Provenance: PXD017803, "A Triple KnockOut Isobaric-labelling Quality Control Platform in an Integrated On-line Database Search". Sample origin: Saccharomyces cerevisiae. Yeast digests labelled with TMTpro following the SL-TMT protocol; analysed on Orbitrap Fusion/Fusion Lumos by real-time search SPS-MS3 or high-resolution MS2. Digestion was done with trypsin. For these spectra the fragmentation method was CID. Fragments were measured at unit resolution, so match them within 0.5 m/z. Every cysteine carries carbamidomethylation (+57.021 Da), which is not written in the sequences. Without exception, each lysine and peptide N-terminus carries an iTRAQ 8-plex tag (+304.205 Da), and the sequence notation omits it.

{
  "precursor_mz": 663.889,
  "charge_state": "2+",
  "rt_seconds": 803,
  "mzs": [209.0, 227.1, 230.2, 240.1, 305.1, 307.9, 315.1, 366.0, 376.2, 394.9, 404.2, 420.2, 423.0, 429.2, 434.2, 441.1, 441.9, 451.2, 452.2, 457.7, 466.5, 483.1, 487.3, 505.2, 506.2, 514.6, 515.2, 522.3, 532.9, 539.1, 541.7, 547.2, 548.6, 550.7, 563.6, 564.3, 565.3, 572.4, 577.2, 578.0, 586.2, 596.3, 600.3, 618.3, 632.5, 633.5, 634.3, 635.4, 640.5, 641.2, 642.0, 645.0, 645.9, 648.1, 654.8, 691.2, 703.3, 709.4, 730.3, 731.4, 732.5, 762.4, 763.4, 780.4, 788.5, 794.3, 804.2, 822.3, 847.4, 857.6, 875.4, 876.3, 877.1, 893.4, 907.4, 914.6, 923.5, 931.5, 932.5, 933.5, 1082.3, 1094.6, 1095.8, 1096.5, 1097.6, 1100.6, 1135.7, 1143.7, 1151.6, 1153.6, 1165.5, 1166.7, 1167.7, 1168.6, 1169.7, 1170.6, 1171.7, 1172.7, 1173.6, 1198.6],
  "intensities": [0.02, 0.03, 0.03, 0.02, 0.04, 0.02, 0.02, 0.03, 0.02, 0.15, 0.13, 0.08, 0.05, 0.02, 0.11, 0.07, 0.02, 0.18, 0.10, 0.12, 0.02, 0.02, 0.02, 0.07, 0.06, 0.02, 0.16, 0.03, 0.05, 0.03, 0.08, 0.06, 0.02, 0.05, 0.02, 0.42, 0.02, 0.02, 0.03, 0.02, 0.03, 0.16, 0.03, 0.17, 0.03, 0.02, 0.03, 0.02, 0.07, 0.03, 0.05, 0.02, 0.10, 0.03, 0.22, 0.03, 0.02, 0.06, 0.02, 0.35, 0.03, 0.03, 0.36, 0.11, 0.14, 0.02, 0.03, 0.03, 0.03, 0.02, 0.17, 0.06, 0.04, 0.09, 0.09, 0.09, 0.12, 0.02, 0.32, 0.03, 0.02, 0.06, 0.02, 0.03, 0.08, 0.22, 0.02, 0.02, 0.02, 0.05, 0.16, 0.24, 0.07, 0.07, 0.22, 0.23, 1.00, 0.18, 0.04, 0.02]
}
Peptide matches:
1. VTIIGSGPAAH (secure, 99%)
Cleavages seen: 9 of 10
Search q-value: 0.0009
Precursor neutral mass: 1325.763 Da
Order taken from the database: P8-A9
Interpreted peaks: 209.0 y2-H2O, 227.1 y2, 376.2 a1, 404.2 b1, 452.2 y5, 505.2 b2, 539.1 y6, 596.3 y7, 600.3 b3-H2O, 618.3 b3, 654.8 precursor-H2O^2, 731.4 b4, 732.5 b4 13C, 788.5 b5, 822.3 y9, 875.4 b6, 876.3 b6 13C, 914.6 b7-H2O, 923.5 y10, 932.5 b7, 933.5 b7 13C, 1100.6 b9, 1143.7 a10, 1153.6 b10-H2O, 1171.7 b10, 1172.7 b10 13C